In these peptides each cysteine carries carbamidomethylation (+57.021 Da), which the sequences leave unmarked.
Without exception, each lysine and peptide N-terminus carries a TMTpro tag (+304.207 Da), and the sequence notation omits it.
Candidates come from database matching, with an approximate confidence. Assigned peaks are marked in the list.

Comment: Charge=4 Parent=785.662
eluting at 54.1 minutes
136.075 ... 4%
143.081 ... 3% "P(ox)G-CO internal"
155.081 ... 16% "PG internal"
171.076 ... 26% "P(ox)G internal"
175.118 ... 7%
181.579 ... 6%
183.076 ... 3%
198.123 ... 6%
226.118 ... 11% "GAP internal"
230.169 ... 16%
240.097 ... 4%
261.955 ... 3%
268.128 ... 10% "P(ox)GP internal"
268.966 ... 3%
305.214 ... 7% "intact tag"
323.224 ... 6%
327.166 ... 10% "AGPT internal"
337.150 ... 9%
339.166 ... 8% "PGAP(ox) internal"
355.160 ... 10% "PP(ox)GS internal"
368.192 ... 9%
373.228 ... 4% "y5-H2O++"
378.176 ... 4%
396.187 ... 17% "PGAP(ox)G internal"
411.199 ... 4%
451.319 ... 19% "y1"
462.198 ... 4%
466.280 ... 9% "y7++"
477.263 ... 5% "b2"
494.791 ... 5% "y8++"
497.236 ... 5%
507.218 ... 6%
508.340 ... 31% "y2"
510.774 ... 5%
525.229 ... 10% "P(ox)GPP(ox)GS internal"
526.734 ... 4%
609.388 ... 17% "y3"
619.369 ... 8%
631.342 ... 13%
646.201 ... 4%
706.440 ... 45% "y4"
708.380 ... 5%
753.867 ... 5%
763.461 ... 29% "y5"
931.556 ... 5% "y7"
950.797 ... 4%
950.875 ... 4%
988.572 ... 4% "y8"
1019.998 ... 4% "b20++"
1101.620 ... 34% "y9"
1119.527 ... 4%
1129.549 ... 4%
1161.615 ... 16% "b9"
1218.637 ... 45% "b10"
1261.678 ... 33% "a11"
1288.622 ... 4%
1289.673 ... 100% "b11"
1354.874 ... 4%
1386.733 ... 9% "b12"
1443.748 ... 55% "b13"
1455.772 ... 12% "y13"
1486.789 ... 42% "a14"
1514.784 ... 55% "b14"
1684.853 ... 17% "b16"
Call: GDRGETGALGAPGAP(ox)GPP(ox)GSP(ox)GPAGPTGK
How sure: moderate, 65%

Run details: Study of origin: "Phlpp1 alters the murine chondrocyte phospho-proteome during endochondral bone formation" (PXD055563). This sample is of Mus musculus origin. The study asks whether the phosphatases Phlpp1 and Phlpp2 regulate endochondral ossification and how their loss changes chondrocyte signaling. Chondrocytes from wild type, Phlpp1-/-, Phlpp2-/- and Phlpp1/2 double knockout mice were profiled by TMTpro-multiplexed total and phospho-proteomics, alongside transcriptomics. Sample conditions: material: chondrocytes; extract: total protein (unenriched); fraction: 10. Proteins were digested with trypsin. Measured on Orbitrap Fusion Lumos.